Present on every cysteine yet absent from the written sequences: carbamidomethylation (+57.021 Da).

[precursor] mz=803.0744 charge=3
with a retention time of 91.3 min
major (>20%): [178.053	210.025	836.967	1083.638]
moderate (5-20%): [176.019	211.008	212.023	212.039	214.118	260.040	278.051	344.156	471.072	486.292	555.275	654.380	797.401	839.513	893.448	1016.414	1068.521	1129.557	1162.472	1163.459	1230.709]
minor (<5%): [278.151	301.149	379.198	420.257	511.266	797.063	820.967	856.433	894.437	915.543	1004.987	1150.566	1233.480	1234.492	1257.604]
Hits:
- TGIQEMREALQEKEEQKTMK [probable]
Modified residues: none | Calculated monoisotopic mass: 2406.1883 Da | Precursor error: +5.4 ppm | Explained intensity: 11% | Bond coverage: 6 of 19 | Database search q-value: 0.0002 | Precursor neutral mass: 2406.201 Da | Order taken from the database: T1-I3, Q4-L10, K13-K17, M19-K20
What each peak is: 797.401: precursor-H2O^3 iso1, 1068.521: y17^2, 1129.557: b10, 1150.566: y9, 511.266: y8^2, 797.063: precursor-H2O^3, 278.151: y2, 379.198: y3, 1257.604: b11

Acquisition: The study's record names Homo sapiens and Mus musculus. Enzymatic digestion was performed using trypsin. The experiment used Q Exactive as its mass spectrometer.